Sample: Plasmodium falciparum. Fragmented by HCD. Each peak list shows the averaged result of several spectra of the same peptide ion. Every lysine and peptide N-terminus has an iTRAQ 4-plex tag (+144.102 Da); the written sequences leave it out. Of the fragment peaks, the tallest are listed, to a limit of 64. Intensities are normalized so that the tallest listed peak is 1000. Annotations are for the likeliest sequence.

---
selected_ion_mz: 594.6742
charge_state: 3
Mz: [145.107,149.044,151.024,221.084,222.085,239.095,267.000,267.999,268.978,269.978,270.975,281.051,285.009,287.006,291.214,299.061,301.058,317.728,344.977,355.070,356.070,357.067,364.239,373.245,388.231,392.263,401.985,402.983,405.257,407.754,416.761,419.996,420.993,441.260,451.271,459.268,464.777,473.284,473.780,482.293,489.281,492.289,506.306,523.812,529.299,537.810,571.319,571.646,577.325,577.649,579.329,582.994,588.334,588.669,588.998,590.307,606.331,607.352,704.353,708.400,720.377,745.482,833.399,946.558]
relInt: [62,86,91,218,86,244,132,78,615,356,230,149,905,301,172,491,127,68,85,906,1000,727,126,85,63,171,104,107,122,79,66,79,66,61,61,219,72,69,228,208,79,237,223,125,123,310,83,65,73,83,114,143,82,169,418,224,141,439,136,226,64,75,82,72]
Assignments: 607.352 [y4]; 588.998 [p-NH3^3+]; 537.810 [b7^2+]; 473.780 [b6^2+]; 708.400 [y5]; 506.306 [y3]; 291.214 [y1]; 392.263 [y2]; 588.669 [p-H2O^3+]; 364.239 [b4-H2O^2+]; 529.299 [b7-NH3^2+]; 579.329 [b8-H2O^2+]; 373.245 [b4^2+]; 588.334 [b8^2+]; 407.754 [b5-H2O^2+]; 489.281 [y3-NH3]; 745.482 [b4]; 464.777 [b6-H2O^2+]; 946.558 [b6]; 416.761 [b5^2+]; 145.107 [intact tag]
Peptide candidates:
1. KLSQSNQTTNTK (0.99)
Calculated mass: 1781.0008 Da | Intensity explained: 26% | Bonds covered: 8 of 11 | Residues the ladder does not order: K1-Q4